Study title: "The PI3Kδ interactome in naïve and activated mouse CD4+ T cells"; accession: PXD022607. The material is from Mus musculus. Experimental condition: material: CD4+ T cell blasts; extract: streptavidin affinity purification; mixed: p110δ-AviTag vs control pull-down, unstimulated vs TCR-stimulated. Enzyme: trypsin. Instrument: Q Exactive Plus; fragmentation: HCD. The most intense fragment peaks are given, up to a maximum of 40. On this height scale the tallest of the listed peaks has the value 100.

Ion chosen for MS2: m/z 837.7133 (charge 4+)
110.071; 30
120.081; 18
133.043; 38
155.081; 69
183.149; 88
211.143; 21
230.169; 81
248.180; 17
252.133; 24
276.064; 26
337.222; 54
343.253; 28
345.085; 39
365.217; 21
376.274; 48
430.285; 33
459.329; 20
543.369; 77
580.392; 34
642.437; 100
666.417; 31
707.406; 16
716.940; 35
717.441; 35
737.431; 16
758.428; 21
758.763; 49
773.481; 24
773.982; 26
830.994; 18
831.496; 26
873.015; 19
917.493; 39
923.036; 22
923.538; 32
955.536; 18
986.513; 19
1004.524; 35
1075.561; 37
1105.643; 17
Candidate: (+229.16)-LSLVC(+57.02)DSAPGPITM(+15.99)DLTGDLEALK(+229.16)K(+229.16) - confident, 99%
Modifications: a TMT 6/10/11-plex tag on the N-terminus, carbamidomethylation on C5, oxidation on M14, a TMT 6/10/11-plex tag on K24 and a TMT 6/10/11-plex tag on K25 | Chemical formula: C138[13C]12H254N31[15N]3O46S2 | Theoretical neutral mass: 3346.8337 Da | Source protein: Rho GDP-dissociation inhibitor 2 (Arhgdib, Q61599) | Species: Mus musculus
Ions assigned:
ion	m/z
imm. C(cam)	133.043
int(PG)	155.081
int(PI-CO)	183.149
int(PI)	211.143
whole tag	230.169
int(PGP)	252.133
int(C(+57.02)D)	276.064
b1	343.253
int(PGPI)	365.217
y1	376.274
b2	430.285
y4^2	459.329
b3	543.369
y6^2	580.392
b4	642.437
y8^2	666.417
y9^2	716.940
y9^2 iso1	717.441
y17^3	758.428
y17^3 iso1	758.763
y10^2	773.481
y10^2 iso1	773.982
y11^2	830.994
y11^2 iso1	831.496
b6	917.493
b7-H2O	986.513
b7	1004.524
b8	1075.561